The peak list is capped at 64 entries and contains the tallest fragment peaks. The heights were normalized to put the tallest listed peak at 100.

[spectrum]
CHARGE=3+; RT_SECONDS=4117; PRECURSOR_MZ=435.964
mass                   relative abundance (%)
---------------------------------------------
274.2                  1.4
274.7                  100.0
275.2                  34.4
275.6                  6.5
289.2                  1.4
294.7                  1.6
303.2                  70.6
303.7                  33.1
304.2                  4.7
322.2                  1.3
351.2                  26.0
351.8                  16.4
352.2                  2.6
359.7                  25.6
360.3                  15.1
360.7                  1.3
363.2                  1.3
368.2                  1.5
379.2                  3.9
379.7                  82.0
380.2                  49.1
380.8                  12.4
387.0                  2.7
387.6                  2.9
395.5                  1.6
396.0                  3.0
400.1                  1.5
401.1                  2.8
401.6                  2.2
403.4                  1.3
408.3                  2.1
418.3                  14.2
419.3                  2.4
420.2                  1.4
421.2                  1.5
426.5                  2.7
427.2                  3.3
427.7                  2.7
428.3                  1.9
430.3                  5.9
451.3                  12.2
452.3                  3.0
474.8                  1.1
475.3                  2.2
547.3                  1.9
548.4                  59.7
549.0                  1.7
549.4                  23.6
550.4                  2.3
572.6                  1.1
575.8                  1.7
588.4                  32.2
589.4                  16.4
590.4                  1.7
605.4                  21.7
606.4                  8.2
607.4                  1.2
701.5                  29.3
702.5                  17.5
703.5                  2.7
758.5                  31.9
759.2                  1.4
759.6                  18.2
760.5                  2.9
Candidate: (+304.21)-GIIIGPK(+304.21), 0.99
Chemical formula: C49[13C]14H110N10[15N]4O14
Theoretical neutral mass: 1304.8677 Da
Intensity explained: 64%
Bond coverage: 5 of 6
Protein: GTPase Era (era, A0A291Q827)
Protein's organism: Streptomyces formicae
Neutral mass: 1304.870 Da
Matched peaks:
451.3	y1+ +K(+304.21)
548.4	y2+ +P
274.7	y2++
605.4	y3+ +G
303.2	y3++
359.7	y4++ +I
475.3	b2+ +(+304.21)-GI
588.4	b3+ +I
701.5	b4+ +I
351.2	b4++
758.5	b5+ +G
379.7	b5++
452.3	y1+ isotope
589.4	b3+ isotope
606.4	y3+ isotope
702.5	b4+ isotope

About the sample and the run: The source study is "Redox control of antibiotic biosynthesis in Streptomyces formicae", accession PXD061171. This one is from Streptomyces formicae. Experimental condition: material: whole-cell biomass; medium: SFM agar; time: 5 days growth. The digest was prepared with trypsin. Instrument and fragmentation method: Orbitrap Eclipse, CID. Low-resolution MS/MS; allow 0.5 m/z on fragment masses.